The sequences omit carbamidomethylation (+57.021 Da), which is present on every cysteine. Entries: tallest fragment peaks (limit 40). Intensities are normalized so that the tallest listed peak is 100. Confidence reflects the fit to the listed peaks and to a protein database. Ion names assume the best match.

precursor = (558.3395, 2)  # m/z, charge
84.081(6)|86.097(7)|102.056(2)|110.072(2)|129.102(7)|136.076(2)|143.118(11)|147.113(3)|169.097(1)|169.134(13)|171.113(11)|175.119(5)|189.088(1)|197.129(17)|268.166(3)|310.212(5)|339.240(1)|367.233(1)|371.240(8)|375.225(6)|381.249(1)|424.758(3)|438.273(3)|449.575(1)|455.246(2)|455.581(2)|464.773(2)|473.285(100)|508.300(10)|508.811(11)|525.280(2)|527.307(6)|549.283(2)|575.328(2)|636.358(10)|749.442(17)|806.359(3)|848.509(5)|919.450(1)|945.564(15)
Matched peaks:
- 175.119: y1 +R
- 371.240: y3 +PV
- 508.300: y4 +H
- 636.358: y5 +Q
- 749.442: y6 +I
- 375.225: y6 2+
- 848.509: y7 +V
- 424.758: y7 2+
- 945.564: y8 +P
- 473.285: y8 2+
- 171.113: b2 +VA
- 268.166: b3 +P
- 367.233: b4 +V
- 464.773: y8-NH3 2+
- 143.118: a2
- 339.240: a4
- 169.097: int. AP
- 169.134: int. PV-CO
- 197.129: int. PV
- 310.212: int. PVI
- 381.249: int. APVI
- 438.273: int. PVIQ
- 575.328: int. PVIQH
- 86.097: L/I immonium
- 110.072: H immonium
Proposed peptide: VAPVIQHPVR, near certain, 99%
Elemental formula: C51H86N16O12
Calculated mass: 1114.6611 Da
Share of listed intensity explained: 84%
Protein: Uncharacterized protein (WBGene00113968, A0A2A6BKQ8)
Residues: 287-296
Organism: Pristionchus pacificus
Precursor neutral mass: 1114.664 Da
Residues the ladder does not order: V1-A2, P8-V9

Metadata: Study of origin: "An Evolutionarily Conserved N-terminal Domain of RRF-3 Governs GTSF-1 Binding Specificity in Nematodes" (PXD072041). Species listed for the study: Caenorhabditis briggsae and Pristionchus pacificus. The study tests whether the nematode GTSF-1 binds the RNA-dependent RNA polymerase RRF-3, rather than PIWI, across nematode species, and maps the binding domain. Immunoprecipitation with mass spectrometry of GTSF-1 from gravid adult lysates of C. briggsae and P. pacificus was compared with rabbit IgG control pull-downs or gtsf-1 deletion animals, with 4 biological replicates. Sample details: material: whole animals (gravid adults); genotype: wild type; treatment: IgG control (rabbit IgG); time: adult; extract: immunoprecipitation. The digestion used trypsin. The instrument in this experiment was Q Exactive Plus; ions were fragmented by HCD.